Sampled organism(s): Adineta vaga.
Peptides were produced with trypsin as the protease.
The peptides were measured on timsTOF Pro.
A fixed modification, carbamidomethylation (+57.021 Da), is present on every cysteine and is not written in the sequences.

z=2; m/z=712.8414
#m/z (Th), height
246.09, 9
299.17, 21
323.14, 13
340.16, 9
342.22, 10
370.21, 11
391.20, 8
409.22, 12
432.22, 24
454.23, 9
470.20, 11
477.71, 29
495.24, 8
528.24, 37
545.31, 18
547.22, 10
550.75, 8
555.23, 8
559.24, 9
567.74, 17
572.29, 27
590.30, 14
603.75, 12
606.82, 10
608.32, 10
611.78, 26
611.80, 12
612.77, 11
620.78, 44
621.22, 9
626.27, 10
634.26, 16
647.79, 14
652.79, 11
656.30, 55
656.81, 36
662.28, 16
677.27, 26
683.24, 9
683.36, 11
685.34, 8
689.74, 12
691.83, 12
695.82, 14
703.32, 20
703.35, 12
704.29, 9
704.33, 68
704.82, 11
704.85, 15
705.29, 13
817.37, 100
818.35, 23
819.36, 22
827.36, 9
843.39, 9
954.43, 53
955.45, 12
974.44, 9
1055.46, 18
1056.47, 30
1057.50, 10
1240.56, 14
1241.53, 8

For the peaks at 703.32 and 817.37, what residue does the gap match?
The spacing of 114.05 matches asparagine (N), whose residue mass is 114.04.

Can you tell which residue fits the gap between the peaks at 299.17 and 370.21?
A residue mass of 71.04, that of alanine (A), matches the observed gap of 71.04.

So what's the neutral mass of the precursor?
Subtract 1.00728 from the m/z and multiply the result by 2: 1423.668 Da.

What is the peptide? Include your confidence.
IANATHNMYAYR
Confidence: 99%
Lower-ranked matches: none

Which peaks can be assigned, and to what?
y6+ = 817.37, prec-NH3++ = 704.33, y11++ = 656.30, y7+ = 954.43, y10++ = 620.78, y8++ = 528.24, y7++ = 477.71, y4+ = 572.29, y10-H2O++ = 611.78, b3+ = 299.17, y5+ = 703.32, y8+ = 1055.46, y11-NH3++ = 647.79, b6-H2O+ = 590.30, y10+ = 1240.56, y3+ = 409.22, b4+ = 370.21, b6+ = 608.32, NM internal = 246.09, b5-NH3+ = 454.23

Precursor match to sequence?
The calculated m/z is 712.8406, so the error is +1.1 ppm.

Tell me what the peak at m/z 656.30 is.
What appears at m/z 656.30 is y11++, namely the last 11 residues (ANATHNMYAYR), charge 2+.

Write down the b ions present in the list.
b3, b4 and b6.